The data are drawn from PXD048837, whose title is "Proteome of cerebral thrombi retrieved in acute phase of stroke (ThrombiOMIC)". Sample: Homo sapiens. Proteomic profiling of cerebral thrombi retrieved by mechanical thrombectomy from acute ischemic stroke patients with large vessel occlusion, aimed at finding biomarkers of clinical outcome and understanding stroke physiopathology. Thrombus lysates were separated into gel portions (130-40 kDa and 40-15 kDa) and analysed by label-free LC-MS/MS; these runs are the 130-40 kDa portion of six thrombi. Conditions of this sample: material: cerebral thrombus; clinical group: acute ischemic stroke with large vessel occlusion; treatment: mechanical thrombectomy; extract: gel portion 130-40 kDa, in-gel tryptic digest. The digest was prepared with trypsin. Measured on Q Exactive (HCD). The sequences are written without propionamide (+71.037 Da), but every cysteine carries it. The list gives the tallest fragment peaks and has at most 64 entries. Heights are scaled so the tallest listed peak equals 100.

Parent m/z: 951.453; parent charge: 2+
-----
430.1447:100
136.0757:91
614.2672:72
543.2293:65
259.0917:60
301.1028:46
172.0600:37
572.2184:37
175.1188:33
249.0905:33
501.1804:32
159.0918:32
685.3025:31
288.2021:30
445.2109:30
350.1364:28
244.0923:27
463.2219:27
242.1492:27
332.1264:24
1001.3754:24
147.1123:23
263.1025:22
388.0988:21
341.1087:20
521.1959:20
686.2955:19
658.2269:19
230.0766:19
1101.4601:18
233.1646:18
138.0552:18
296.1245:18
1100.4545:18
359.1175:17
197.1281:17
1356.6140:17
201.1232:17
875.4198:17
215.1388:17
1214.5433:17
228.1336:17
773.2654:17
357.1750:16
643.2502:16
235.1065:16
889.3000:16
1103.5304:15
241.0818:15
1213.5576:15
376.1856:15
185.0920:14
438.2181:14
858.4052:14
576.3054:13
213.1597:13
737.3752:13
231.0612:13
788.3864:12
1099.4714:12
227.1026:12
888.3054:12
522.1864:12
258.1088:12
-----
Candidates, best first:
#1 TM(ox)TIINNAIDFIQDNY: good
Molecular formula: C83H128N20O29S; Peptide ends: one end was not made by the enzyme
Assignments:
ion	m/z
imm. Y	136.0757
b2-CH4SO	185.0920
b2	249.0905
y2	296.1245
b3-H2O	332.1264
b3	350.1364
int IQD	357.1750
int IDF	376.1856
b4-H2O	445.2109
b4	463.2219
y4-H2O	521.1959
y4-NH3	522.1864
b5	576.3054
b8-NH3	858.4052
b8	875.4198
b10	1103.5304